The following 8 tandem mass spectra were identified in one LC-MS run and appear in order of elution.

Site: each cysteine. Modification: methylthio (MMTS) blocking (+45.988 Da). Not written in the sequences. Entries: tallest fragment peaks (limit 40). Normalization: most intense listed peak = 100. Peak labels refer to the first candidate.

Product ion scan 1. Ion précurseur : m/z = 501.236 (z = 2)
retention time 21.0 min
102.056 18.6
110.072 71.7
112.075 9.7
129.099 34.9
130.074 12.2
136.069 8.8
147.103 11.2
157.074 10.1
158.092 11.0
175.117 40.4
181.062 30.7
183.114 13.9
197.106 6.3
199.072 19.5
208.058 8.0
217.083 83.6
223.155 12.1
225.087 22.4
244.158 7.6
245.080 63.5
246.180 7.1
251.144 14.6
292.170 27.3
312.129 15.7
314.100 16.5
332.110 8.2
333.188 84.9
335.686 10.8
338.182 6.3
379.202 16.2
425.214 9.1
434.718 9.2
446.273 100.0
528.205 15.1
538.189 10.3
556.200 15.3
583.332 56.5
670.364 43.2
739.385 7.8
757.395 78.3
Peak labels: immonium E = 102.056, immonium H = 110.072, y1-NH3 = 158.092, y1 = 175.117, a2 = 217.083, b2 = 245.080, y5++ = 292.170, internal-SSH = 312.129, b3-H2O = 314.100, b3 = 332.110, y3 = 333.188, y6++ = 335.686, internal-SHI = 338.182, y7++ = 379.202, internal-SSHI = 425.214, y8-H2O++ = 434.718, y4 = 446.273, a5 = 528.205, b5-H2O = 538.189, b5 = 556.200, y5 = 583.332, y6 = 670.364, y7-H2O = 739.385, y7 = 757.395
Ranked matches:
1) DESSHISAR	confident, 99%
Monoisotopic mass: 1000.4574 Da
Cleavages seen: 6 of 8
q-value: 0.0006

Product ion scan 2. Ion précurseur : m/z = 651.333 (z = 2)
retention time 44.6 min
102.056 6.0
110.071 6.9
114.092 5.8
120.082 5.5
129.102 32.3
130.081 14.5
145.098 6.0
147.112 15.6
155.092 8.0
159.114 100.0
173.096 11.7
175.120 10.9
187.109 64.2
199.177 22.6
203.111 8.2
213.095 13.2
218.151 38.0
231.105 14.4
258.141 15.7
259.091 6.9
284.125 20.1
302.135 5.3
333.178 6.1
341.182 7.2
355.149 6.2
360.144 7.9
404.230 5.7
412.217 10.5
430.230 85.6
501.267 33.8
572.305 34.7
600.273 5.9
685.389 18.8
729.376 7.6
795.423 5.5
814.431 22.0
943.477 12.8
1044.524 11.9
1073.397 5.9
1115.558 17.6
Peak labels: immonium E = 102.056, y1-H2O = 129.102, y1 = 147.112, a2 = 159.114, b2 = 187.109, y2 = 218.151, b3 = 258.141, internal-EE = 259.091, internal-APD = 284.125, internal-ATE = 302.135, y3 = 333.178, b4-H2O = 341.182, y4-H2O = 412.217, y4 = 430.230, y5 = 501.267, y6 = 572.305, y7 = 685.389, y8 = 814.431, y9 = 943.477, y10 = 1044.524, y11 = 1115.558
Ranked matches:
1) SVATEELAAPDAK	confident, 99%
Monoisotopic mass: 1300.6511 Da
Cleavages seen: 11 of 12
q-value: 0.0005

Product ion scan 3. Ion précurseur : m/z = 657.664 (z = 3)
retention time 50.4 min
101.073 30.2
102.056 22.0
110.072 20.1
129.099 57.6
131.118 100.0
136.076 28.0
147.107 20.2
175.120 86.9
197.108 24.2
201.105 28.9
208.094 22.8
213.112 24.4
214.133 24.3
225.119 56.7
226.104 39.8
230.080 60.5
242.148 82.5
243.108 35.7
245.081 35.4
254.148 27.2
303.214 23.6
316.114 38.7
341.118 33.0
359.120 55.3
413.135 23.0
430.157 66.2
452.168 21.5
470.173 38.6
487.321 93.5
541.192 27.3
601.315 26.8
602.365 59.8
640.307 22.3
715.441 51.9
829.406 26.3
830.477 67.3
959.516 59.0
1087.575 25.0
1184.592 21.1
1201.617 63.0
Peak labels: immonium E = 102.056, y1 = 175.120, b2 = 242.148, y2 = 303.214, internal-DEA = 316.114, internal-NDE = 359.120, internal-NDEA = 430.157, y10++ = 601.315, y5 = 602.365, y6 = 715.441, y7 = 830.477, y8 = 959.516, y9 = 1087.575, y10-NH3 = 1184.592, y10 = 1201.617
Ranked matches:
1) IQNDEAVNQEDIDALKR	confident, 99%
Monoisotopic mass: 1969.9705 Da
Cleavages seen: 9 of 16
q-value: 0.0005

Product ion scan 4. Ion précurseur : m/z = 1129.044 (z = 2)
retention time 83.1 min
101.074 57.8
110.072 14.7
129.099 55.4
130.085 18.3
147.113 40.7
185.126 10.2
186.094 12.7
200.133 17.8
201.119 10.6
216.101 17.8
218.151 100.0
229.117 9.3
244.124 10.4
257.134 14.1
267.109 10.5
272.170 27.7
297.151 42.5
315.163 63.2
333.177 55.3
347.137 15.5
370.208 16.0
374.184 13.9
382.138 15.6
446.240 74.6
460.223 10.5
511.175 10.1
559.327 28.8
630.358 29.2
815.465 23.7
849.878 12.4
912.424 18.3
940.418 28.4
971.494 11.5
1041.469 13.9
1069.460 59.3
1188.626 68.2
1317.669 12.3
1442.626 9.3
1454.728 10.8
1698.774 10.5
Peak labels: immonium H = 110.072, y1-NH3 = 130.085, y1 = 147.113, y2 = 218.151, internal-LD = 229.117, internal-HE = 267.109, b3-H2O = 297.151, b3 = 315.163, y3 = 333.177, internal-SQM = 347.137, internal-GQAL = 370.208, internal-EDH = 382.138, internal-SQMI = 460.223, internal-EDHE = 511.175, y8 = 815.465, b15++ = 849.878, a8 = 912.424, b8 = 940.418, a9 = 1041.469, b9 = 1069.460, y11 = 1188.626, y12 = 1317.669, b12 = 1442.626, y13 = 1454.728
Ranked matches:
1) VSQMIEDHEPFEGQALLDAK	fairly confident, 90%
Monoisotopic mass: 2256.0732 Da
Cleavages seen: 9 of 19
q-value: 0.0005

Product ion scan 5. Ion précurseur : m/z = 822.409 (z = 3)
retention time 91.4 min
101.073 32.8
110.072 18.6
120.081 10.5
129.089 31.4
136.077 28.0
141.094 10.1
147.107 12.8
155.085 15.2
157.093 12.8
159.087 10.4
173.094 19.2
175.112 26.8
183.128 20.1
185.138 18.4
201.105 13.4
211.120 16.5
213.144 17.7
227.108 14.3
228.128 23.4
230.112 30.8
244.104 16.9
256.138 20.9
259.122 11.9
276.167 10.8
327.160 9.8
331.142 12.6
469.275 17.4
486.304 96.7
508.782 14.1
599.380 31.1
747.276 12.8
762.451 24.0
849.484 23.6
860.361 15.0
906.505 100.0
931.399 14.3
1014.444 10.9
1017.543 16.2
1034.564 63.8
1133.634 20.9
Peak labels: a2 = 101.073, immonium Y = 136.077, internal-AT = 173.094, internal-TQ = 230.112, y2 = 276.167, y4-NH3 = 469.275, y4 = 486.304, y9-H2O++ = 508.782, b8 = 747.276, y6 = 762.451, y7 = 849.484, b9 = 860.361, y8 = 906.505, b10 = 931.399, b11-H2O = 1014.444, y9-NH3 = 1017.543, y9 = 1034.564, y10 = 1133.634
Ranked matches:
1) AGDSSAEELATATQVQGSYLPITR	fairly confident, 90%
Monoisotopic mass: 2464.2082 Da
Cleavages seen: 10 of 23
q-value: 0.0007
Protein match: 60S ribosomal protein L13 (KY290_034399, A0ABQ7U362)
Species: Solanum tuberosum

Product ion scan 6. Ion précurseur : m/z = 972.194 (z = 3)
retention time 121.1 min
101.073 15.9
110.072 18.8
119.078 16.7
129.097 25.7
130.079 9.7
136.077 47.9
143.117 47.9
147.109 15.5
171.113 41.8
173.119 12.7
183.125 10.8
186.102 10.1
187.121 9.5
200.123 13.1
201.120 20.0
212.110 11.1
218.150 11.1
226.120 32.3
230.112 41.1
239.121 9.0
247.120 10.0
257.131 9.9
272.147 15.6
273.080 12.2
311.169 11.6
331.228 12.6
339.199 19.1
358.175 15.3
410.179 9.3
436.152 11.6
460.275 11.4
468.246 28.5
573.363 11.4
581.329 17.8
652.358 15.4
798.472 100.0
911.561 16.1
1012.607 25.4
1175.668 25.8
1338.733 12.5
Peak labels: immonium H = 110.072, immonium Y = 136.077, a2 = 143.117, b2 = 171.113, y2-NH3 = 201.120, y2 = 218.150, internal-PQ = 226.120, internal-TQ = 230.112, internal-TQQ = 358.175, y4 = 460.275, internal-PQLE = 468.246, y5 = 573.363, internal-PQLEL = 581.329, y7 = 798.472, y8 = 911.561, y9 = 1012.607, y10 = 1175.668, y11 = 1338.733
Ranked matches:
1) AVTQQANVLTHVSNLYYTLPQLELAK	fairly confident, 90%
Monoisotopic mass: 2913.5600 Da
Cleavages seen: 9 of 25
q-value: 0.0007
Protein match: acetylornithine transaminase (LOC102578694, M1C2U6)
Species: Solanum tuberosum

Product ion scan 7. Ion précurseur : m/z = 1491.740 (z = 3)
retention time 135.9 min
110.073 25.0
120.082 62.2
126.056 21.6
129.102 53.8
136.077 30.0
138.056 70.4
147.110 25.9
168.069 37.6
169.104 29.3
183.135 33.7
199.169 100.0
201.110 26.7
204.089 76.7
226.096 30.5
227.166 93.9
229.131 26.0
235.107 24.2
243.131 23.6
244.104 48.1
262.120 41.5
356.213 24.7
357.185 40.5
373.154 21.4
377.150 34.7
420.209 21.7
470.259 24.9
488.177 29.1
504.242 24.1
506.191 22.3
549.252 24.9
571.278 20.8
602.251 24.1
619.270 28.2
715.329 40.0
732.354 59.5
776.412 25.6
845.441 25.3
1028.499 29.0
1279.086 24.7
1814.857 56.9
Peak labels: immonium H = 110.073, immonium F = 120.082, y1-H2O = 129.102, y1 = 147.110, b3 = 356.213, y4 = 420.209, b4 = 470.259, internal-LENF = 504.242, internal-ENFD = 506.191, y5 = 549.252, b6-NH3 = 715.329, b6 = 732.354, y7 = 776.412, b7 = 845.441, y9 = 1028.499, y23++ = 1279.086, y33++ = 1814.857
Ranked matches:
1) ILENFDLPSSVAELFIKPEISVDDDTETVEVHDKVEASDK	fairly confident, 90%
Monoisotopic mass: 4472.2010 Da
Cleavages seen: 10 of 39
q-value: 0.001

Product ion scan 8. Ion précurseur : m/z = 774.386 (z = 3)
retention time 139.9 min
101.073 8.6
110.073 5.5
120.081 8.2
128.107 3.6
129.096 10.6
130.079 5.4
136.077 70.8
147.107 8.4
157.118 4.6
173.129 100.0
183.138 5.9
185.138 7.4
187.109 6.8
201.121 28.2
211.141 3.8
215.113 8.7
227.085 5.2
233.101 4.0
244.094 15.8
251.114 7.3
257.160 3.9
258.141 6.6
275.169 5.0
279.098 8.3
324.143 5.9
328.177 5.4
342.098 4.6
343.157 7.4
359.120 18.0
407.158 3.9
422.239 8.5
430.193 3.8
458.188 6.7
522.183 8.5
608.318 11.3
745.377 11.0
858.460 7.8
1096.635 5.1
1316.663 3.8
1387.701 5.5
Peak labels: immonium H = 110.073, immonium F = 120.081, immonium Y = 136.077, a2 = 173.129, b2 = 201.121, internal-DQ = 244.094, y2-H2O = 257.160, y2 = 275.169, internal-YD = 279.098, internal-HW = 324.143, internal-DQD = 359.120, internal-YDQ = 407.158, y3 = 422.239, internal-DQDV = 458.188, internal-YDQD = 522.183, y4 = 608.318, y5 = 745.377, y6 = 858.460, y10 = 1316.663, y11 = 1387.701
Ranked matches:
1) SLYDQDVLAEDTILHWFQK	fairly confident, 90%
Monoisotopic mass: 2320.1376 Da
Cleavages seen: 8 of 18
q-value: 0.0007
Protein match: W2 domain-containing protein (KY290_025832, A0ABQ7UUQ0)
Species: Solanum tuberosum

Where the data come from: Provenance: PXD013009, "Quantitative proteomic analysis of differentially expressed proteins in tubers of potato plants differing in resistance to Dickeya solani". organism=Solanum tuberosum. Lyophilized tuber tissue solubilized in ammonium bicarbonate/SDS, acetone precipitated, Lys-C and trypsin digested; nanoACQUITY BEH C18 nano-LC (5-35% acetonitrile, 180 min) coupled to Q Exactive, data-dependent MS/MS. Conditions of this sample: material: tuber tissue. Proteins were digested with trypsin. Acquisition instrument: Q Exactive.